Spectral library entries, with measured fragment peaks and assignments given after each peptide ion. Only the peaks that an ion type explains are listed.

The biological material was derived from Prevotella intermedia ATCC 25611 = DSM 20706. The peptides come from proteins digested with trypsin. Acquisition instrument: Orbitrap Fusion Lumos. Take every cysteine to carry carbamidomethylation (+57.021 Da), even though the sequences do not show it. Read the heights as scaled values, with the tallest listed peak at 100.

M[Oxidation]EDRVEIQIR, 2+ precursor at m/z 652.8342
158.092; 1.39 y1-NH3
175.119; 3.74 y1
271.176; 1.08 y2-NH3
457.282; 6.54 y7^2+
514.795; 7.88 y8^2+
529.345; 2.72 y4
620.835; 100.00 precursor-CH4SO^2+
643.829; 2.95 precursor-H2O^2+
658.387; 2.06 y5
712.326; 1.12 b6-CH4SO
757.455; 1.99 y6
776.323; 1.65 b6
889.407; 1.10 b7
953.467; 1.09 b8-CH4SO
1011.554; 1.12 y8-NH3
1017.464; 1.59 b8
Conf.: 99%

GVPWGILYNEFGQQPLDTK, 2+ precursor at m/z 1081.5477
120.080; 2.67 Imm-F
129.102; 9.59 a2
130.085; 3.25 y1-NH3
136.075; 3.82 Imm-Y
147.113; 4.58 y1
201.123; 3.56 int. LD-CO
211.143; 3.90 int. PL
229.119; 3.87 int. LD
230.149; 6.65 y2-H2O
248.160; 28.30 y2
254.150; 4.90 b3
256.144; 25.07 int. PW-CO
284.139; 36.35 int. PW
284.196; 5.93 int. GIL
314.144; 6.59 int. GQQ
326.171; 10.71 int. PLD
341.160; 56.25 int. PWG
345.178; 5.70 y3-H2O
363.187; 10.10 y3
427.218; 6.34 int. PLDT
454.244; 43.31 int. PWGI
461.212; 6.49 int. FGQQ
497.251; 10.44 b5
555.317; 6.32 y5-H2O
567.327; 15.30 int. PWGIL
573.324; 100.00 y5
582.339; 11.43 a6
610.334; 10.32 b6
683.370; 8.44 y6-H2O
684.357; 20.57 y6-NH3
695.422; 7.73 a7
701.382; 9.39 y6
723.417; 5.70 b7
886.463; 25.07 y8
1003.504; 8.06 y17^2+
1004.008; 13.32 y17^2+ iso1
1033.529; 17.35 y9
1162.575; 12.54 y10
1258.622; 5.23 b11-H2O
1439.676; 40.65 y12
1552.762; 32.40 y13
1722.861; 10.24 y15
Conf.: 99%

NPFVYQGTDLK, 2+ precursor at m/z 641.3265
120.080; 32.86 Imm-F
129.102; 12.48 y1-H2O
130.086; 6.51 y1-NH3
136.076; 14.73 Imm-Y
147.113; 18.86 y1
184.108; 16.19 a2
195.076; 12.56 b2-NH3
212.103; 26.22 b2
217.133; 18.27 int. PF-CO
219.149; 15.55 int. FV-CO
235.144; 1.54 int. VY-CO
242.186; 3.26 y2-H2O
245.128; 23.93 int. PF
247.144; 6.18 int. FV
256.093; 1.86 int. GTD-H2O
260.197; 39.97 y2
263.139; 1.72 int. VY
274.103; 3.92 int. GTD
292.129; 11.87 int. YQ
331.177; 2.74 y6^2+
341.161; 18.92 b3-H2O
342.145; 38.89 b3-NH3
344.197; 10.47 int. PFV
359.171; 46.36 b3
375.224; 9.47 y3
387.187; 2.58 int. GTDL
391.198; 2.11 int. VYQ
402.162; 7.04 int. QGTD
404.198; 1.37 y7-NH3^2+
412.711; 3.42 y7^2+
430.245; 3.00 a4
440.229; 2.43 b4-H2O
441.213; 10.48 b4-NH3
458.240; 10.64 b4
476.271; 6.82 y4
507.260; 1.89 int. PFVY
515.282; 3.07 y5-H2O
533.293; 40.67 y5
584.306; 10.98 y10^2+
584.807; 13.57 y10^2+ iso1
604.278; 3.14 b5-NH3
621.303; 1.91 b5
632.320; 2.79 precursor-H2O^2+
635.318; 1.44 int. PFVYQ
643.340; 5.97 y6-H2O
644.327; 17.13 y6-NH3
661.351; 20.29 y6
806.403; 4.84 y7-H2O
824.414; 100.00 y7
905.472; 2.78 y8-H2O
923.482; 55.76 y8
1070.550; 21.79 y9
1071.553; 24.69 y9 iso1
1167.601; 1.50 y10
1168.604; 1.61 y10 iso1
Conf.: 99%

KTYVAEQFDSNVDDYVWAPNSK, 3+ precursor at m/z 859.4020
120.080; 15.61 Imm-F
129.102; 12.61 y1-H2O
130.086; 2.86 y1-NH3
136.075; 34.30 Imm-Y
143.117; 4.99 int. VA-CO
147.112; 4.90 y1
159.091; 9.40 Imm-W
169.097; 2.86 int. AP
171.113; 2.75 int. VA
201.087; 3.44 int. AE
202.081; 4.26 int. SN
212.102; 7.65 int. PN
234.144; 9.55 y2
240.097; 6.37 int. EQ-H2O
258.108; 6.32 int. EQ
263.104; 3.88 int. FD
283.141; 3.83 int. APN
299.135; 8.97 int. PNS
348.188; 7.20 y3
350.133; 3.60 int. FDS
364.186; 3.38 int. TYV
375.201; 3.02 b3-H2O
394.123; 5.46 int. DDY
427.230; 5.07 y4-H2O
428.214; 10.68 y4-NH3
435.223; 3.62 int. TYVA
445.240; 100.00 y4
492.282; 11.49 b4
493.192; 3.52 int. VDDY
498.266; 5.68 y5-H2O
516.277; 37.28 y5
535.325; 2.98 a5
563.319; 8.30 b5
692.360; 7.95 b6
702.355; 45.24 y6
801.424; 15.86 y7
806.857; 3.60 b14^2+
820.419; 11.58 b7
967.484; 6.95 b8
1079.508; 6.30 y9
1082.511; 7.44 b9
1194.541; 18.24 y10
1266.564; 5.02 b11-NH3
1283.581; 10.17 b11
1284.589; 10.49 b11 iso1
1612.702; 5.62 b14
Conf.: 99%

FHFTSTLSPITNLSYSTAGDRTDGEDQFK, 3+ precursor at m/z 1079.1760
110.071; 7.43 Imm-H
120.080; 5.76 Imm-F
147.113; 5.52 y1
216.097; 3.36 int. TN
257.139; 14.16 a2
285.134; 100.00 b2
294.181; 9.12 y2
312.191; 4.22 int. PIT
404.228; 3.71 y3-H2O
405.212; 3.91 y3-NH3
414.189; 3.30 b3-H2O
422.239; 5.46 y3
426.234; 5.69 int. PITN
432.203; 32.30 b3
533.250; 4.11 b4
537.267; 5.80 y4
703.319; 7.57 b6-H2O
721.329; 5.58 b6
723.331; 13.17 y6
816.402; 6.93 b7-H2O
834.413; 8.18 b7
903.435; 7.07 b8-H2O
921.439; 5.52 b8
1052.970; 3.56 y19^2+
1053.468; 5.63 y19^2+ iso1
1095.502; 7.42 y9
1149.536; 9.07 y21-NH3^2+
1158.042; 27.00 y21^2+
1192.554; 4.47 y22-H2O^2+
1201.557; 17.80 y22^2+
1202.057; 30.52 y22^2+ iso1
1267.554; 5.17 y11
1268.553; 5.93 y11 iso1
1308.632; 4.34 y24^2+
1338.580; 4.15 y12
1352.134; 8.07 y25^2+
1402.661; 10.23 y26^2+
1467.693; 5.05 y27-NH3^2+
1476.199; 10.80 y27^2+
1526.673; 9.65 y14
1776.764; 15.00 y16
Conf.: 99%

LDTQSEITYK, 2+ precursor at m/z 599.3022
86.096; 61.47 Imm-L/I
101.070; 3.40 Imm-Q
129.102; 15.37 y1-H2O
130.086; 10.19 y1-NH3
136.075; 11.46 Imm-Y
147.112; 25.24 y1
189.086; 9.86 int. DT-CO
197.128; 3.02 int. IT-H2O
199.071; 6.74 int. DT-H2O
201.123; 2.26 a2
212.102; 2.67 int. TQ-H2O
215.138; 10.67 int. IT
216.097; 4.00 int. QS
217.081; 13.28 int. DT
229.118; 25.61 b2
230.113; 4.11 int. TQ
292.165; 2.96 y2-H2O
302.170; 3.86 a3
310.176; 25.37 y2
312.155; 8.45 b3-H2O
327.129; 12.13 int. DTQ-H2O
330.166; 17.83 b3
345.140; 9.57 int. DTQ
411.223; 41.82 y3
425.719; 12.34 y7-H2O^2+
431.213; 3.01 int. SEIT
434.723; 5.21 y7^2+
440.214; 4.37 b4-H2O
441.196; 2.36 b4-NH3
458.224; 5.69 b4
476.240; 2.23 y8-H2O^2+
485.246; 3.61 y8^2+
524.307; 19.75 y4
533.755; 8.25 y9-H2O^2+
590.298; 10.00 precursor-H2O^2+
635.342; 2.60 y5-H2O
653.349; 15.34 y5
656.288; 4.67 b6-H2O
674.298; 9.63 b6
722.371; 2.50 y6-H2O
740.382; 77.93 y6
787.379; 2.72 b7
850.429; 10.89 y7-H2O
851.416; 26.03 y7-NH3
868.439; 56.15 y7
870.426; 5.28 b8-H2O
969.487; 34.45 y8
1066.501; 8.62 y9-H2O
1067.493; 9.61 y9-NH3
1084.513; 100.00 y9
Conf.: 99%